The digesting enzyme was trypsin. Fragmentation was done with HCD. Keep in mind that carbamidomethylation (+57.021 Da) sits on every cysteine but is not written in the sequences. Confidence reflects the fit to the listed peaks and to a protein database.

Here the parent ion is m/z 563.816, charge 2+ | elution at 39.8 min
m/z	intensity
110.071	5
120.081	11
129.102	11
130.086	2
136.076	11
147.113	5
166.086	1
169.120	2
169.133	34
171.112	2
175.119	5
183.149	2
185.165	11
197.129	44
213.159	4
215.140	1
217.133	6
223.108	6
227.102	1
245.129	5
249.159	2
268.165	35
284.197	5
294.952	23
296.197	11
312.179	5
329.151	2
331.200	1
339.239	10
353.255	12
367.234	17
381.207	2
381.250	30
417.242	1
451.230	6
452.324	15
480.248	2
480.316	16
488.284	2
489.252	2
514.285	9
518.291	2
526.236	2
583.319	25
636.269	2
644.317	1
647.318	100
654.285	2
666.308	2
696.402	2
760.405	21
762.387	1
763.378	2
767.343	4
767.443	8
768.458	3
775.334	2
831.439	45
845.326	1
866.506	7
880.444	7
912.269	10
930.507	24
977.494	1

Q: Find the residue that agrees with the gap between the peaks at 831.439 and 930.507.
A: A residue mass of 99.068, that of valine (V), matches the observed gap of 99.068.

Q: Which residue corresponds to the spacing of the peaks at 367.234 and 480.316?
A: Peak-to-peak difference 113.082; matches leucine or isoleucine (L/I), residue mass 113.084.

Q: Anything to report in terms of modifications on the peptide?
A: Modified: yes (oxidation on M8).

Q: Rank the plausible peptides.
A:
1) VPVALPEM[Oxidation]VR: very high, 99%

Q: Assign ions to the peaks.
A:
175.12	y1
647.32	y5
760.41	y6
831.44	y7
930.51	y8
514.29	y9++
197.13	b2
296.20	b3
367.23	b4
480.32	b5
583.32	y5-CH4SO
696.40	y6-CH4SO
767.44	y7-CH4SO
866.51	y8-CH4SO
169.13	a2
339.24	a4
452.32	a5
171.11	int. VA
227.10	int. PE
268.17	int. PVA
284.20	int. VAL
381.25	int. PVAL

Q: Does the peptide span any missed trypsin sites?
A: It has none.

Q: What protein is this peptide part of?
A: Spermatogenesis-associated protein 20 (SPATA20, Q8TB22), residues 683 to 692.

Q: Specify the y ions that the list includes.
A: y1, y5, y6, y7, y8 and y9.

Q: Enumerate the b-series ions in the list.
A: b2, b3, b4 and b5.